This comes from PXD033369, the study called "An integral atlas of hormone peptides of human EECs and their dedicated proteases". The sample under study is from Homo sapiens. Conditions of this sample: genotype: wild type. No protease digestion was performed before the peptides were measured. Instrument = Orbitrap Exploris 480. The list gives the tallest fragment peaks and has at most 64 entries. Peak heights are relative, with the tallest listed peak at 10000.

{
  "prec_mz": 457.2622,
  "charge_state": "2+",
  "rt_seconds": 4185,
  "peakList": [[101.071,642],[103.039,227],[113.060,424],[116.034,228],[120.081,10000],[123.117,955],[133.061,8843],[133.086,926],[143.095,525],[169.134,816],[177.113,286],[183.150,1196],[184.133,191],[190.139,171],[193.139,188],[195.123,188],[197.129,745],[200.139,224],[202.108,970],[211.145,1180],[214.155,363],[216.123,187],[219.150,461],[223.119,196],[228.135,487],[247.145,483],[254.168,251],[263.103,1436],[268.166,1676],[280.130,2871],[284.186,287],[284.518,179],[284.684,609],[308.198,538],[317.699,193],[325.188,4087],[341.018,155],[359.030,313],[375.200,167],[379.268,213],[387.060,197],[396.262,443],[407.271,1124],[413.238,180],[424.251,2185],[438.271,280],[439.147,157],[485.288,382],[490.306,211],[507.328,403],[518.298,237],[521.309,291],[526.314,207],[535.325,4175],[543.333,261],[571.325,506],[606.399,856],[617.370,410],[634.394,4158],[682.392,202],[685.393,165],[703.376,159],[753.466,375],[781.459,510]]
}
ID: PLPVQVFN [99%]
Modifications: none | Precursor error: +3.2 ppm | Explained intensity: 75% | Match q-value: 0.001 | Protein match: COP9 signalosome complex subunit 1 (GPS1, Q13098) | Precursor neutral mass: 912.510 Da | Order taken from the database: P1-L2, V4-Q5
Ion assignments: imm. Q = 101.071, y1-NH3 = 116.034, imm. F = 120.081, y1 = 133.061, int(PV-CO) = 169.134, a2 = 183.150, int(PV) = 197.129, int(VQ-CO) = 200.139, b2 = 211.145, int(VF-CO) = 219.150, int(VQ) = 228.135, int(VF) = 247.145, y2-NH3 = 263.103, y2 = 280.130, b3 = 308.198, int(PVQ) = 325.188, int(LPVQ) = 438.271, a5 = 507.328, b5-NH3 = 518.298, b5 = 535.325, int(PVQVF) = 571.325, a6 = 606.399, b6-NH3 = 617.370, b6 = 634.394, y6 = 703.376, a7 = 753.466, b7 = 781.459